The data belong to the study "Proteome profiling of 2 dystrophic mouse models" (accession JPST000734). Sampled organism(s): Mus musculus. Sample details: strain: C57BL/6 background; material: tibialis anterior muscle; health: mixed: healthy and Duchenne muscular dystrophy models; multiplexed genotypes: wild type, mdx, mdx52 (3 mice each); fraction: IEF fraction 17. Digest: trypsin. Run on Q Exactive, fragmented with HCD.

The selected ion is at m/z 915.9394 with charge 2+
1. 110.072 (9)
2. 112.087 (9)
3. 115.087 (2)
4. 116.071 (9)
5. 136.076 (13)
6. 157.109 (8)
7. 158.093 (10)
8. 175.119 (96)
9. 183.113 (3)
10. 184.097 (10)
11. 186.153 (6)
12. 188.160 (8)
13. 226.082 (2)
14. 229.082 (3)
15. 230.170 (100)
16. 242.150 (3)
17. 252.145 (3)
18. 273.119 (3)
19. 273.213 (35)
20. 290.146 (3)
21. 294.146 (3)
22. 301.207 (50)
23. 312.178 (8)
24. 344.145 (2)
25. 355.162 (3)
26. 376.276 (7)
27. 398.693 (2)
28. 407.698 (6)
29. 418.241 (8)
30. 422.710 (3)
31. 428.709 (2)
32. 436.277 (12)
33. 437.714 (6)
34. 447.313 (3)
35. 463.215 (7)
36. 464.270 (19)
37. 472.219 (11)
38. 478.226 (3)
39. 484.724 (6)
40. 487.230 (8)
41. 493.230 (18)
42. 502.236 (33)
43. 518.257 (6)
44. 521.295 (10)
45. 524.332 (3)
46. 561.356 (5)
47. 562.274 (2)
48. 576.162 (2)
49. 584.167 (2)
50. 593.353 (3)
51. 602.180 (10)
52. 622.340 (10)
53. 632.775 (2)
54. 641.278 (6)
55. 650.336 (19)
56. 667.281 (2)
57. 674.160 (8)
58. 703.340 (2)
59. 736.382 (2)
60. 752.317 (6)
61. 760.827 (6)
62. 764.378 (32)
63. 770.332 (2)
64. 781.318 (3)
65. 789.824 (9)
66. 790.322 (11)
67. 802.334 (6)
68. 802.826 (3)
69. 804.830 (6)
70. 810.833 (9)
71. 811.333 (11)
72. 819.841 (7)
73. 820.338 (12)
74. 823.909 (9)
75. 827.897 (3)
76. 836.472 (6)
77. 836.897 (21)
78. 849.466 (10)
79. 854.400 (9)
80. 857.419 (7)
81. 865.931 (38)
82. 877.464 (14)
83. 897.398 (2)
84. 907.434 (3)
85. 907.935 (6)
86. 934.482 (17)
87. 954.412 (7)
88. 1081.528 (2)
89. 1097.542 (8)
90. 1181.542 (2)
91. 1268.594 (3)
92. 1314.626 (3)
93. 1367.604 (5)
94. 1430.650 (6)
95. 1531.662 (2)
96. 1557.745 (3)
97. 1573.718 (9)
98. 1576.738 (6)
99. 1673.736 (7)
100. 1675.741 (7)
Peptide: (+229.16)-AYGENIGYSEK(+100.02)DR, highly likely
PTMs: a TMT 6/10/11-plex tag on the N-terminus and succinylation on K11 | Share of listed intensity explained: 52% | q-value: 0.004 | Neutral mass: 1829.864 Da | Order taken from the database: S9-E10
Peak labels: 112.087: immonium R-NH3, 136.076: immonium Y, 157.109: y1-H2O, 158.093: y1-NH3, 175.119: y1, 230.170: whole tag, 273.119: y2-NH3, 273.213: a1, 290.146: y2, 301.207: b1, 436.277: a2, 464.270: b2, 518.257: y3, 521.295: b3, 622.340: a4, 650.336: b4, 736.382: a5, 764.378: b5, 849.466: a6, 877.464: b6, 897.398: y6, 907.434: parent-NH3^2, 907.935: parent-NH3^2 isotope, 934.482: b7, 954.412: y7, 1097.542: b8, 1181.542: y9, 1367.604: y11